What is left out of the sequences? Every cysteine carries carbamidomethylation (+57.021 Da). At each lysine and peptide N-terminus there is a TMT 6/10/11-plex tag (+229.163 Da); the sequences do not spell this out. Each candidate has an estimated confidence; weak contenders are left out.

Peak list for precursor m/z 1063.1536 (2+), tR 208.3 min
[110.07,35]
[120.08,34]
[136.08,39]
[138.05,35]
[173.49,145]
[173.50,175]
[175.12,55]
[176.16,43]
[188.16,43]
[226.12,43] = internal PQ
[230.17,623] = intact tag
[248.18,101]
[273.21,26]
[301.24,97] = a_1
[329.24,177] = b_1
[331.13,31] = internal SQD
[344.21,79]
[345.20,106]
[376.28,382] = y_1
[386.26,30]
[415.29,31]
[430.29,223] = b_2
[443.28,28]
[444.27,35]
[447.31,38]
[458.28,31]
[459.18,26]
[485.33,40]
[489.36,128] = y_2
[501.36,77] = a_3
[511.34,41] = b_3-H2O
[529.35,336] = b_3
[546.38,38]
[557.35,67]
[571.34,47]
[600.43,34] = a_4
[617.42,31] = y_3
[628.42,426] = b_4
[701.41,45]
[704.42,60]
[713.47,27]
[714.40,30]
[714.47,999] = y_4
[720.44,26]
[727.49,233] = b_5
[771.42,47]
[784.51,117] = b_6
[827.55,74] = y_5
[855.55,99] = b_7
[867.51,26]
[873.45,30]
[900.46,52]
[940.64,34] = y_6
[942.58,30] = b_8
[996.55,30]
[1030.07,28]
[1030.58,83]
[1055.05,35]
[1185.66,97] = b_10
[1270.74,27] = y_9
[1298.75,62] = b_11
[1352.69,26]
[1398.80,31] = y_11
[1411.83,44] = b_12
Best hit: VTVVVGASQDIIPQLK, probability 99%
Molecular formula: C91[13C]8H171N21[15N]2O27
Neutral mass: 2124.293 Da

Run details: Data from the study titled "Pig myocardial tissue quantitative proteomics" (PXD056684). The sample was prepared from Sus scrofa domesticus. Sample conditions: strain: Large White; material: myocardial tissue. Proteolysis: trypsin. Instrument = Orbitrap Fusion; fragmentation = HCD.